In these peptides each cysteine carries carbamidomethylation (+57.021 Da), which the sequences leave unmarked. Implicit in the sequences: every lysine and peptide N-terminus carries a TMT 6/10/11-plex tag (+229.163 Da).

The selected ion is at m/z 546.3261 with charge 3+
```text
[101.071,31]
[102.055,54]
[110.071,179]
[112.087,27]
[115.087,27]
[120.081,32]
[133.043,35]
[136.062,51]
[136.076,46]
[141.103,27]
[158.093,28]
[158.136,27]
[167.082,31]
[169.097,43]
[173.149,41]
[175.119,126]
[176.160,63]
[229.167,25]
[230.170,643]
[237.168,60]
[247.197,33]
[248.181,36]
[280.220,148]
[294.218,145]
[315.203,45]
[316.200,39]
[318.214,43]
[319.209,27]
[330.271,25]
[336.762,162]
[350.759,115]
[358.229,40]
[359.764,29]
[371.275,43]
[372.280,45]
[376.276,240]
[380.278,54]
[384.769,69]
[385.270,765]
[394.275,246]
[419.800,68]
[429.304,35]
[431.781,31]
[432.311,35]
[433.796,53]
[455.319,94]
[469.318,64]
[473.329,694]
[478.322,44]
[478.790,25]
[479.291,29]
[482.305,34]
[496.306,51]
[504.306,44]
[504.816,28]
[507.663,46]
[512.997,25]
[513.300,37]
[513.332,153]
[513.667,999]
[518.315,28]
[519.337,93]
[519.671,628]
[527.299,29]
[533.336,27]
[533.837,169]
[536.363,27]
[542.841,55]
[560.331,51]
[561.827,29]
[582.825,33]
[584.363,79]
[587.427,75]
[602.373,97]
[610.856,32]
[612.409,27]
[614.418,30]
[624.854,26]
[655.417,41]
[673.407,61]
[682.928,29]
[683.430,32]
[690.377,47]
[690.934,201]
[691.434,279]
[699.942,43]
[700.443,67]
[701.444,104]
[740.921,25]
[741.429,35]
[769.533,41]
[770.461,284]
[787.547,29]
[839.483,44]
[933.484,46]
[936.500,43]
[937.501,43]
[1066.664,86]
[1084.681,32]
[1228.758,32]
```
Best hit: KLS(+79.97)PAEPK, secure
Modified residues: phosphorylation on S3; Molecular formula: C63[13C]12H129N13[15N]3O21P; Calculated monoisotopic mass: 1635.9569 Da; Precursor mass error: -0.3 ppm; Explained intensity: 51%; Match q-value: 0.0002; Protein: Secretory carrier-associated membrane protein (Scamp3, E9PTW1); Residues: 77-84; Organism: Rattus norvegicus; Measured neutral mass: 1635.956 Da
Ions assigned:
513.667  prec-H3PO4+++
385.270  b3-H3PO4++
473.329  y2
230.170  intact tag
770.461  y5
376.276  y1
533.837  b6-H3PO4++
294.218  b1++
350.759  b2++
602.373  y3
455.319  y2-H2O
1066.664  b6-H3PO4
584.363  y3-H2O
587.427  b1
469.318  b5-H3PO4++
673.407  y4
237.168  y2++
102.055  imm. E
433.796  b4-H3PO4++
839.483  y6-H3PO4
169.097  internal PA
769.533  b3-H3PO4
582.825  b6++
141.103  internal PA-CO

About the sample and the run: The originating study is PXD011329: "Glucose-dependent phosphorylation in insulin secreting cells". Species of origin: Rattus norvegicus. Recorded for this sample: strain: INS-1E; material: cell lysate; medium: Krebs-Ringer bicarbonate HEPES buffer; extract: TiO2 phosphopeptide-enriched; multiplexed conditions: high glucose 16.7 mM and low glucose 2.5 mM at 5, 30 and 60 min. Cleaved with trypsin. Which instrument? LTQ Orbitrap Elite.